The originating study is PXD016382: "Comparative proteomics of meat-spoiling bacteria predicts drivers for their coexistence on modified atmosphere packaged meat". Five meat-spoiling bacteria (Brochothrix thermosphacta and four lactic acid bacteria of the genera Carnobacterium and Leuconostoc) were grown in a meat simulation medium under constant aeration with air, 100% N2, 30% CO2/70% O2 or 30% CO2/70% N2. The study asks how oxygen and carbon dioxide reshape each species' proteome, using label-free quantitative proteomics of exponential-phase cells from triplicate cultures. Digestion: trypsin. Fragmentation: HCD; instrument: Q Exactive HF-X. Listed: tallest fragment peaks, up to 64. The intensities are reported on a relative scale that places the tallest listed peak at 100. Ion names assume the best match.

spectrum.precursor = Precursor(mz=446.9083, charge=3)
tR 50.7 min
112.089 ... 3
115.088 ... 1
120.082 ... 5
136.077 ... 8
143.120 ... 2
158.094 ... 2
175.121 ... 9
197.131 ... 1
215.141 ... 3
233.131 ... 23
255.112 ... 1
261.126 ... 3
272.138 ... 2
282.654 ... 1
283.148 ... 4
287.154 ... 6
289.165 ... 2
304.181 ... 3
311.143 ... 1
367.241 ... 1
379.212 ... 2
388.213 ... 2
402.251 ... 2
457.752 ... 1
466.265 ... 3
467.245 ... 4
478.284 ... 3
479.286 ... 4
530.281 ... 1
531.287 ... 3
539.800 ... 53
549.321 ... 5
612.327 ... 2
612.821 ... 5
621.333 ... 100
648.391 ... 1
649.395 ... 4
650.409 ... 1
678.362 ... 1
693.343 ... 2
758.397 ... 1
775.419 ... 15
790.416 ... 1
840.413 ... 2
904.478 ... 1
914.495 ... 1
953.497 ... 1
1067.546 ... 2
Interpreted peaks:
- 175.121: y1 +R
- 289.165: y2 +N
- 402.251: y3 +L
- 549.321: y4 +F
- 678.362: y5 +E
- 775.419: y6 +P
- 388.213: y6²⁺
- 466.265: y7²⁺ +R
- 539.800: y8²⁺ +F
- 621.333: y9²⁺ +Y
- 261.126: b2 +PY
- 282.654: b4²⁺ +FR
- 158.094: y1-NH3
- 272.138: y2-NH3
- 758.397: y6-NH3
- 379.212: y6-H2O²⁺
- 914.495: y7-NH3
- 457.752: y7-NH3²⁺
- 531.287: y8-NH3²⁺
- 612.327: y9-H2O²⁺
- 612.821: y9-NH3²⁺
- 233.131: a2
- 283.148: internal YF-CO
- 304.181: internal FR
- 311.143: internal YF
- 467.245: internal YFR
- 530.281: internal FRPE
- 112.089: imm R-NH3
- 120.082: imm F
- 136.077: imm Y
Top hit: PYFRPEFLNR
Certainty: very strong, 99%
Other candidates: -
Precursor error: +11.2 ppm
Explained intensity: 88%
Cleavages seen: 9 of 9
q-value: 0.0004
Measured neutral mass: 1337.703 Da
Order not shown by the fragments: none